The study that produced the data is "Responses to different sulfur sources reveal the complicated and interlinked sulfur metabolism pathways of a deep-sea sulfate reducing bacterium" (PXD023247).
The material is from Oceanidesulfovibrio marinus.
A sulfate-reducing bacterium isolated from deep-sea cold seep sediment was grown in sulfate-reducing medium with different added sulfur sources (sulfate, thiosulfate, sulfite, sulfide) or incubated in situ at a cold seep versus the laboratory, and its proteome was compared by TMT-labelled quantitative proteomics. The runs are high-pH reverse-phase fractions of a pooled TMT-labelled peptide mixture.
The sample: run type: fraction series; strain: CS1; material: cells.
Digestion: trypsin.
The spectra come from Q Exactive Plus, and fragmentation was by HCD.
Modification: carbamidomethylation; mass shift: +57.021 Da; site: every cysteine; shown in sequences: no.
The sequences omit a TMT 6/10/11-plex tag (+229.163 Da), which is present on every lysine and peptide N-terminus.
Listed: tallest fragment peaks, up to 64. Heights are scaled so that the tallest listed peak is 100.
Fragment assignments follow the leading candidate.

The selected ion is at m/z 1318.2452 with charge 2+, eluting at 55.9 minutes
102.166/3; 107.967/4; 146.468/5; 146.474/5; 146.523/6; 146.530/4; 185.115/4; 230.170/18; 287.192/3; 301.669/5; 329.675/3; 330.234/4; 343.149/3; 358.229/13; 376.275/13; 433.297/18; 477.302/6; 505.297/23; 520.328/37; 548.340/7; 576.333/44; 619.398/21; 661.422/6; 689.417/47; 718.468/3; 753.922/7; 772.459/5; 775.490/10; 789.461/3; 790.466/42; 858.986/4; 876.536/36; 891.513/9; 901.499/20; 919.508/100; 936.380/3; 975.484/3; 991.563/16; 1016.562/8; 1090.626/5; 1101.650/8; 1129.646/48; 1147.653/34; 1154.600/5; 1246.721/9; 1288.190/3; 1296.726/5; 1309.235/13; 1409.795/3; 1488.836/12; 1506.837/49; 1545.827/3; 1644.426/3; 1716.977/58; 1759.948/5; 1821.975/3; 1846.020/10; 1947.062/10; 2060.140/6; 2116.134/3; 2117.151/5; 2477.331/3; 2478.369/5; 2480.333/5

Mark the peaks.
230.170 = tag ion; 287.192 = b1; 330.234 = a2; 358.229 = b2; 376.275 = y1; 433.297 = y2; 477.302 = a3; 505.297 = b3; 520.328 = y3; 548.340 = a4; 576.333 = b4; 619.398 = y4; 661.422 = a5; 689.417 = b5; 718.468 = y5; 753.922 = y13++; 772.459 = b6-H2O; 775.490 = y6; 790.466 = b6; 858.986 = y15++; 876.536 = y7; 891.513 = a7; 901.499 = b7-H2O; 919.508 = b7; 991.563 = y8; 1016.562 = b8; 1090.626 = y9; 1101.650 = a9; 1129.646 = b9; 1147.653 = y10; 1246.721 = y11; 1309.235 = precursor-H2O++; 1409.795 = y12; 1488.836 = b12; 1506.837 = y13; 1716.977 = y15; 1759.948 = b15; 1846.020 = y16; 1947.062 = y17; 2060.140 = y18

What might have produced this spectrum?
GAFALTEPLPYVGVDTGVVSGK 99%

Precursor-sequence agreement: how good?
A theoretical m/z of 1318.2410 puts the error at +3.2 ppm.

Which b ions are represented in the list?
b1, b2, b3, b4, b5, b6, b7, b8, b9, b12 and b15.

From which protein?
Acyl-CoA dehydrogenase (E8L03_08910, A0ABX6NEM8), residues 149 to 170; number of other genes with the same peptide: 1.

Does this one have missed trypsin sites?
Count: 0.